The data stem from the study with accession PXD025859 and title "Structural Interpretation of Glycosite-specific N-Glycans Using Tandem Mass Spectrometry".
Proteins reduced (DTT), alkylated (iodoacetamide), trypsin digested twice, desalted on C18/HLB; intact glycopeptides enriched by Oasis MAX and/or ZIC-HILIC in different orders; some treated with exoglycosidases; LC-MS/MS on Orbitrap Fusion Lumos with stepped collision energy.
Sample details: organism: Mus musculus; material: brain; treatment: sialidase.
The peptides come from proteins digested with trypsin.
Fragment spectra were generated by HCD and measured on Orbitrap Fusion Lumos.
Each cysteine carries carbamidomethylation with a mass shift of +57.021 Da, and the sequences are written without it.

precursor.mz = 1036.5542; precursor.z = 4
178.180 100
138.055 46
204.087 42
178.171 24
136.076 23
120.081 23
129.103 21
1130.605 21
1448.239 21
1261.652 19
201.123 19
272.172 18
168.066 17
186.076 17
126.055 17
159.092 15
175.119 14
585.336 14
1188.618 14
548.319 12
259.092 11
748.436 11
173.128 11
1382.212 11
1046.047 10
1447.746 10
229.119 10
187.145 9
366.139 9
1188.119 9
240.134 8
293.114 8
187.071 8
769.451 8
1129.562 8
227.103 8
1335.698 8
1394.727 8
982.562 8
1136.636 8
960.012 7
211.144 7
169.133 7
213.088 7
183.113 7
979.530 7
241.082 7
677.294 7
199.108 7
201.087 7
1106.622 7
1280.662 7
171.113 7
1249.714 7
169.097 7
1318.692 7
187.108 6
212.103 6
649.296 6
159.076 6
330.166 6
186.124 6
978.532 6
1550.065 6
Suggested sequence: TGKPLSVELGPGIMGAIFDGIQRPLSDISSQTQ(deam)SIYIPR - 80%
Assigned peaks:
- Imm-F, 120.081
- Imm-Y, 136.076
- b2, 159.076
- y1, 175.119
- internal GPG, 212.103
- y2, 272.172
- internal Q(deam)SI, 330.166
- y4, 548.319
- y6, 748.436
- y8, 978.532
- y8 13C, 979.530
- b10, 982.562
- y20++, 1130.605
- b12, 1136.636
- y21++, 1188.119
- y21++ 13C, 1188.618
- b13, 1249.714
- y22++, 1261.652
- y11, 1280.662
- y25++, 1382.212
- y26++, 1447.746
- y26++ 13C, 1448.239